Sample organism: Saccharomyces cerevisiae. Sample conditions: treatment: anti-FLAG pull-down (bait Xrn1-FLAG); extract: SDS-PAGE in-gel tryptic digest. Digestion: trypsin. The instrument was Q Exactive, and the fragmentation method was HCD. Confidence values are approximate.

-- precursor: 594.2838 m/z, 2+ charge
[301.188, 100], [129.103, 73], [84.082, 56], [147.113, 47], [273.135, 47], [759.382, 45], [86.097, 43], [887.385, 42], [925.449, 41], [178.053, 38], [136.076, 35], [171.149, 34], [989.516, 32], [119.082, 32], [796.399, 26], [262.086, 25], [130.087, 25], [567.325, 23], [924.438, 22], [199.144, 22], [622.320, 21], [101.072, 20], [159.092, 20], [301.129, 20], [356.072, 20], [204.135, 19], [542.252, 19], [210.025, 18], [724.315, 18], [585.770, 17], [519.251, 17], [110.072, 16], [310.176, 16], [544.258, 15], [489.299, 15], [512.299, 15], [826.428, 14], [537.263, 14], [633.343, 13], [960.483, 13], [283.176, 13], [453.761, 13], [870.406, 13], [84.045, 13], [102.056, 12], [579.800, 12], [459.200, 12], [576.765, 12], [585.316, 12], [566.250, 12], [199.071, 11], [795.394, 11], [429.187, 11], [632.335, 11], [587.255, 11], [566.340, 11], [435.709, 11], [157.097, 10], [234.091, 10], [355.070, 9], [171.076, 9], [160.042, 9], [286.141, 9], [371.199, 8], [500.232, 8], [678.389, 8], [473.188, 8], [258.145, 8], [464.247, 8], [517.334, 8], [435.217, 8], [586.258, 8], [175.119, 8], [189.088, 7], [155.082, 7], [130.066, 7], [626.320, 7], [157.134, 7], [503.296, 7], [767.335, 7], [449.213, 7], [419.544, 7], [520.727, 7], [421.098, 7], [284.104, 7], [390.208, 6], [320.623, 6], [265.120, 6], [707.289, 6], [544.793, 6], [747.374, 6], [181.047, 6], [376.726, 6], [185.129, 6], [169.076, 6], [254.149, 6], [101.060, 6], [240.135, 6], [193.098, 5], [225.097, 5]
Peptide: NWQHSAYPGK
Confidence: secure, 99%
Modified residues: none
Intensity explained: 45%
Cleavages seen: 8 of 9
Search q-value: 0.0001
From protein: Sister chromatid cohesion protein PDS5 (PDS5, Q04264)
Protein positions: 1130-1139
Observed mass: 1186.553 Da
Residues whose order the peaks leave open: S5-A6
Peak identities: immonium Q-NH3 = 84.045; immonium K-NH3 = 84.082; immonium Q = 101.072; immonium H = 110.072; y1-H2O = 129.103; y1-NH3 = 130.087; immonium Y = 136.076; y1 = 147.113; immonium W = 159.092; y2 = 204.135; a2 = 273.135; y3-H2O = 283.176; b2-NH3 = 284.104; b2 = 301.129; y3 = 301.188; b3 = 429.187; y8-H2O(2+) = 435.217; y8-NH3(2+) = 435.709; int(HSAY) = 459.200; y4 = 464.247; y9(2+) = 537.263; b4 = 566.250; p-NH3(2+) = 585.770; y6 = 622.320; b6-NH3 = 707.289; b6 = 724.315; y7 = 759.382; y8-NH3 = 870.406; b7 = 887.385